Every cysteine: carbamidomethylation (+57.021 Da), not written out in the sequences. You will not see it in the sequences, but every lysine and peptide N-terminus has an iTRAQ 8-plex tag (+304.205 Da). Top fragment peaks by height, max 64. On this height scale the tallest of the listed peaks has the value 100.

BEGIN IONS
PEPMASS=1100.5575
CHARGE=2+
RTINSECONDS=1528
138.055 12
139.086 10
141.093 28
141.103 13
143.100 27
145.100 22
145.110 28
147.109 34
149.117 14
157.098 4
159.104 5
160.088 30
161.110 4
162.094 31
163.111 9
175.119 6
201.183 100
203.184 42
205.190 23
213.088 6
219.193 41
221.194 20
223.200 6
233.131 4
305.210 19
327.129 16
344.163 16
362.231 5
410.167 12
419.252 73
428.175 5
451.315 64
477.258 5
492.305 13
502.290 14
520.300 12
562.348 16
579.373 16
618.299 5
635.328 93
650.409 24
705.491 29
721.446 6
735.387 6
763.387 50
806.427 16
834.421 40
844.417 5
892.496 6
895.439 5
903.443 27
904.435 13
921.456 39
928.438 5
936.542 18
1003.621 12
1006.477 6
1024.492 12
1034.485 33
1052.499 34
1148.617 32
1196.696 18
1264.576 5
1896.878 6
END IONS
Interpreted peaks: 451.315 (y1 +K); 579.373 (y2 +Q); 650.409 (y3 +A); 721.446 (y4 +A); 936.542 (y6 +NT); 1148.617 (y8 +PD); 419.252 (b1 +N); 520.300 (b2 +T); 635.328 (b3 +D); 763.387 (b4 +Q); 834.421 (b5 +A); 921.456 (b6 +S); 1052.499 (b7 +M); 1264.576 (b9 +PD); 562.348 (y2-NH3); 502.290 (b2-H2O); 618.299 (b3-NH3); 903.443 (b6-H2O); 904.435 (b6-NH3); 1034.485 (b7-H2O); 492.305 (a2); 735.387 (a4); 806.427 (a5); 1024.492 (a7); 213.088 (PD internal); 327.129 (PDN internal); 428.175 (PDNT internal); 305.210 (intact tag)
Assignment: NTDQASMPDNTAAQK
Probability: 0.99
Elemental formula: C76[13C]14H150N26[15N]2O33S; Intensity explained: 52%; Cleavages seen: 12 of 14; Order taken from the database: P8-D9, N10-T11

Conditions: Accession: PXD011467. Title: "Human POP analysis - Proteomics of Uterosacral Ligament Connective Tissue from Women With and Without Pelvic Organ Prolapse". The sample originates from Homo sapiens. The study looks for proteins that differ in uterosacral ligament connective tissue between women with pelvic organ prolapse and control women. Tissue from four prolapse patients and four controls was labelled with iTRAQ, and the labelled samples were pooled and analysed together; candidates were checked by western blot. The sample: material: uterosacral ligament connective tissue. Proteins were subjected to digestion with trypsin. Instrument for these spectra: Q Exactive.